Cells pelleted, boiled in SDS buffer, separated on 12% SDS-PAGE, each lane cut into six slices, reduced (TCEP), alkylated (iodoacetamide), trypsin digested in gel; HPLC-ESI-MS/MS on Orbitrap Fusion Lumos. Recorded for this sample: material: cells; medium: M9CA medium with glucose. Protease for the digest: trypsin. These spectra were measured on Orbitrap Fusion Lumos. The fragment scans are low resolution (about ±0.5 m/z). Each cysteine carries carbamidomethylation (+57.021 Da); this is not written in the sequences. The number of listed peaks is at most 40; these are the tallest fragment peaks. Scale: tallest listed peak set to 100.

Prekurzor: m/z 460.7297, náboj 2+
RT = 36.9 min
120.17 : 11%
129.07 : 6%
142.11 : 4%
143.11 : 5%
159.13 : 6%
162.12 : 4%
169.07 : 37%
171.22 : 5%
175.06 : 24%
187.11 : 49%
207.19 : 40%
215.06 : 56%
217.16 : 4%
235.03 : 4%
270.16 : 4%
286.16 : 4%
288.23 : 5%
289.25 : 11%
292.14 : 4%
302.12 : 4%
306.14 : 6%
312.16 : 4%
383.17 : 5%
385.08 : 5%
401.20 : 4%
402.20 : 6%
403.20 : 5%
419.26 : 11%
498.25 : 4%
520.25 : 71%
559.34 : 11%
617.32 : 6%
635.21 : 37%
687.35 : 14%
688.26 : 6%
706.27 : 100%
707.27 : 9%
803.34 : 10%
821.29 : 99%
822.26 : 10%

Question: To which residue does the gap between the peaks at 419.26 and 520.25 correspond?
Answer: gap=100.99; residue=threonine (T); residue mass=101.05

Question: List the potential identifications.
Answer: VDADTLMR - near certain, 99%

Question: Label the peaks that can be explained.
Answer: 175.06 [y1], 187.11 [a2], 215.06 [b2], 286.16 [b3], 306.14 [y2], 383.17 [b4-H2O], 419.26 [y3], 520.25 [y4], 617.32 [y5-H2O], 635.21 [y5], 706.27 [y6], 707.27 [y6 M+1], 803.34 [y7-H2O], 821.29 [y7], 822.26 [y7 M+1]